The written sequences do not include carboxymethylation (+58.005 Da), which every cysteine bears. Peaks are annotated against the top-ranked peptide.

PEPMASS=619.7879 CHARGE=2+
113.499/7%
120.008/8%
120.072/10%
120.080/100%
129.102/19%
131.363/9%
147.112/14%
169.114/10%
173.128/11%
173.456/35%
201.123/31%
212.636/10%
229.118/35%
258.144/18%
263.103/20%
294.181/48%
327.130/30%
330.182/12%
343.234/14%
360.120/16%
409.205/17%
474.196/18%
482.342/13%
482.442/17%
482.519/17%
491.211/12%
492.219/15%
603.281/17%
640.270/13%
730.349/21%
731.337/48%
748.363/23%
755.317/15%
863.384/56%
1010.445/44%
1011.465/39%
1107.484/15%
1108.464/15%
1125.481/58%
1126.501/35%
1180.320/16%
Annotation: 120.080 (immonium F); 129.102 (y1-H2O); 147.112 (y1); 201.123 (a2); 229.118 (b2); 263.103 (internal S[+27.9949]F); 294.181 (y2); 327.130 (internal PND); 409.205 (y3); 474.196 (internal PNDF); 491.211 (b4); 603.281 (y5-NH3); 730.349 (y6-H2O); 731.337 (y6-NH3); 748.363 (y6); 863.384 (y7); 1010.445 (y8); 1107.484 (y9-H2O); 1108.464 (y9-NH3); 1125.481 (y9)
Call: LS[+27.9949]FDQPNDFK
Match probability: 85%
Modifications: formylation on S2
Formula: C56H79N13O19
Precursor error: -0.2 ppm
Cleavages seen: 7 of 9
From protein: Basement membrane-specific heparan sulfate proteoglycan core protein (Hspg2, Q05793)
Organism: Mus musculus
Residues the ladder does not order: Q5-N7

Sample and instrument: The sample was taken from Mus musculus. Protein cleavage by trypsin. Acquisition was done on Orbitrap Fusion.